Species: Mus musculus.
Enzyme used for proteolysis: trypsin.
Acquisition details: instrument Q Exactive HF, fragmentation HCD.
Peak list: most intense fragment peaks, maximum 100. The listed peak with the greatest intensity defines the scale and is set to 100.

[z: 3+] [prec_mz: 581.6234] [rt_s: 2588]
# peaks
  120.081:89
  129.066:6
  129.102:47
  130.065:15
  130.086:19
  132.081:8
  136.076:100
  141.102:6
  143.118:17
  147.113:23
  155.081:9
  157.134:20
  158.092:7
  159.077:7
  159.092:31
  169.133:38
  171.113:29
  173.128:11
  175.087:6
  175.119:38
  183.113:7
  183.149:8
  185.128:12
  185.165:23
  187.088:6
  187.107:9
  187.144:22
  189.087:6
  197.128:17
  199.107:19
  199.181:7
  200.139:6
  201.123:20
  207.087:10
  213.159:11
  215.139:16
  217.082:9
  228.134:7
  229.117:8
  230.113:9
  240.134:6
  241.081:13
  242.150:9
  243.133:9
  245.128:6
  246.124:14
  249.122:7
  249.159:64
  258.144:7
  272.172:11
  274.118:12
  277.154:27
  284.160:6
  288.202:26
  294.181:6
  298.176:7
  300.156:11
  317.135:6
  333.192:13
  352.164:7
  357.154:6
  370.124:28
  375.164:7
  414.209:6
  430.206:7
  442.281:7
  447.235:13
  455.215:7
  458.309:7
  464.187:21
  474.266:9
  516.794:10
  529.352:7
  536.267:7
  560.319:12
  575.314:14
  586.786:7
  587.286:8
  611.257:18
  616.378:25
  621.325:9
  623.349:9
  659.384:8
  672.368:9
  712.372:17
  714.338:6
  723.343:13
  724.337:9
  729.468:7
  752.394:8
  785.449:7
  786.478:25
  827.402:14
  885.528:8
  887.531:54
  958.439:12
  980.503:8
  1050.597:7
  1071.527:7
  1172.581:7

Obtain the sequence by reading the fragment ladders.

With a charge of 3+, the precursor at m/z 581.6234 amounts to 1741.848 Da as a neutral molecule.

y-ion series, C-terminus onward, starting at 19.018 (water plus a proton):
y1 175.119: +156.101 = R
y2 288.202: +113.083 = L/I
y(n) 474.266: +186.064 = a gap that fits W, or A + D, or E + G (order open)
y(n) 575.314: +101.048 = T
y(n) 712.372: +137.058 = H
y(n) 827.402: +115.030 = D
y(n) 958.439: +131.037 = M
y(n) 1071.527: +113.088 = L/I
y(n) 1172.581: +101.054 = T
Interval from the last y ion to the full peptide (MH+): 570.27 = a gap of unknown composition

From the N-terminus, the b series, with one proton (1.007) as its origin:
b2 199.107: +198.100 = a gap that fits P + T (order open)
b3 298.176: +99.069 = V

Across the two ladders, b 298.176 to the complement of y 1172.581: 273.11 = a gap that fits S + W (order open)

Sequence with mass gaps: <198.100>V<273.11>TLMDHT<186.064>LR. Leu and Ile weigh the same, so both are written L.

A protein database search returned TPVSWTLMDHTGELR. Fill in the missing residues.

The gap of 198.100 is TP, calculated 198.100.
The gap of 273.11 is SW, calculated 273.111.
The gap of 186.064 is GE, calculated 186.064.
Calculated mass 1741.846 Da; observed 1741.848 Da.

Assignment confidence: high, 99%
Fragment assignments: y1-NH3 (158.092) | imm. W (159.092) | a2 (171.113) | y1 (175.119) | b2 (199.107) | y2 (288.202) | b3 (298.176) | y4 (474.266) | y9^2+ (536.267) | y5 (575.314) | y10^2+ (586.786) | y10^2+ 13C (587.286) | y6 (712.372) | y12-H2O^2+ (714.338) | y12^2+ (723.343) | y7 (827.402) | y8 (958.439) | y9 (1071.527) | y10 (1172.581)